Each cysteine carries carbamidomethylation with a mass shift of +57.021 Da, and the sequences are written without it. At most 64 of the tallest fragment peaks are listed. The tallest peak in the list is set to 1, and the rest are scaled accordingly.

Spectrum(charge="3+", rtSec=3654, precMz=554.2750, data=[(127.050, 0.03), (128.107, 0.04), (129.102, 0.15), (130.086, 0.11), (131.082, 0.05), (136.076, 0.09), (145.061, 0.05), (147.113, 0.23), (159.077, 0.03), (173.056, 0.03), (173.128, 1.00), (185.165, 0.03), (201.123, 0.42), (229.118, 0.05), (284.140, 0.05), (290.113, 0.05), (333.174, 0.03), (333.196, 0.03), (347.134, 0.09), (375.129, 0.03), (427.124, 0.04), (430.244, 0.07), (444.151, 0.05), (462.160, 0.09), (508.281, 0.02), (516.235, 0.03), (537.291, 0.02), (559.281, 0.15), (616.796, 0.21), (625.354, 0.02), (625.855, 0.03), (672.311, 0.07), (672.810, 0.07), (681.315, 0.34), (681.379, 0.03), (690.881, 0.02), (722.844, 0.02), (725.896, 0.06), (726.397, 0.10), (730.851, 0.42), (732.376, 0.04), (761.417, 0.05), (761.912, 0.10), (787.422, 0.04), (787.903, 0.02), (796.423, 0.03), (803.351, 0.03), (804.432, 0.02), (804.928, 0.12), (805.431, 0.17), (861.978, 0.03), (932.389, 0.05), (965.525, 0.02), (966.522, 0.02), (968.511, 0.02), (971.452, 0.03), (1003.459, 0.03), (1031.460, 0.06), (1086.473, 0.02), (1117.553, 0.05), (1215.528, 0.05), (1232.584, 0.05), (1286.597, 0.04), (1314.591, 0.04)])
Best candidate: SLVEDGCIRNSPWK
Probability: 0.99
Alternatives: none found
PTMs: only the fixed ones; Chemical formula: C71H113N21O23S; Bonds covered: 8 of 13; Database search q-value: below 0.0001; Protein: GATOR complex protein MIOS isoform X1 (LOC113501837, A0A7E5WET2); Species: Trichoplusia ni; Neutral mass: 1659.803 Da; Residues whose order the peaks leave open: S1-L2, G6-I8, R9-S11
Peak annotations:
ion	m/z
y1	147.113
y2	333.196
y3	430.244
y6	787.422
y9	1117.553
y9++	559.281
y10	1232.584
y10++	616.796
y11++	681.315
y12++	730.851
b2	201.123
y1-H2O	129.102
y1-NH3	130.086
y11-H2O++	672.311
a2	173.128
int. DG-CO	145.061
int. DG	173.056
int. VE	229.118
int. PW	284.140
y11-H2O++ M+1	672.810

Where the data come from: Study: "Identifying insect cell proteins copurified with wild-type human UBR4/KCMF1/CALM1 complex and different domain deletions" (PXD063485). Sample source (organism): Trichoplusia ni. Enzyme: trypsin. How were the spectra acquired? On Orbitrap Exploris 480, using HCD.